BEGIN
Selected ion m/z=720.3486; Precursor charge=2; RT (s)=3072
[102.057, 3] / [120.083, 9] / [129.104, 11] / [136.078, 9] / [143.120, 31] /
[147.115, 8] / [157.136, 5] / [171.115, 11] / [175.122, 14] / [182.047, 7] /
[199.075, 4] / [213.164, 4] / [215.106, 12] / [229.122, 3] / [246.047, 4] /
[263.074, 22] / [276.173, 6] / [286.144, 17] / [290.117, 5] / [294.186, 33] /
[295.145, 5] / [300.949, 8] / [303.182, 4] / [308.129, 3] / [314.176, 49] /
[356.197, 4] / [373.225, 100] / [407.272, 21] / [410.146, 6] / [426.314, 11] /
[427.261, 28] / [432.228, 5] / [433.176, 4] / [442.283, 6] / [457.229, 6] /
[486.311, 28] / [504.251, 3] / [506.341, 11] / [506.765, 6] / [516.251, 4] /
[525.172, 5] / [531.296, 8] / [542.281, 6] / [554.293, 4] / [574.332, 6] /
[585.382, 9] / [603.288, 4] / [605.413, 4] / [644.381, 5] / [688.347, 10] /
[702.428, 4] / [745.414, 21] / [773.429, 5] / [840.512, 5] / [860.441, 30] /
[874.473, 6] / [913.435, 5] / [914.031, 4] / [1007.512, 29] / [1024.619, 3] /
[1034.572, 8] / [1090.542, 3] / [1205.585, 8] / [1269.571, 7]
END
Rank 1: GIDM[+15.9949]FDC[+57.0215]VLPTR (confidence 0.99)
Mods: oxidation on M4 and carbamidomethylation on C7 | Elemental formula: C61H98N16O20S2 | Share of listed intensity explained: 52% | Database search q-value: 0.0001 | Protein's organism: Brochothrix thermosphacta | Order not fixed by the main ion series: G1-I2
Assignments: 373.225 is y3; 143.120 is a2; 860.441 is y7; 1007.512 is y8; 486.311 is y4; 263.074 is int(DM[+15.9949]); 745.414 is y6; 286.144 is b3; 175.122 is y1; 171.115 is b2; 688.347 is p-CH4SO^2; 585.382 is y5; 120.083 is F immonium; 1205.585 is y10-CH4SO; 1269.571 is y10; 276.173 is y2; 410.146 is int(DM[+15.9949]F); 525.172 is int(DM[+15.9949]FD); 516.251 is b5-CH4SO; 356.197 is y3-NH3; 213.164 is int(VL); 229.122 is int(ID)

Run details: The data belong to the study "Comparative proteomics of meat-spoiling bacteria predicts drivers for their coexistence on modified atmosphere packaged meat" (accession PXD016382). Digestion of the proteins employed trypsin. The mass spectrometer used was Q Exactive HF-X, with HCD as the fragmentation method.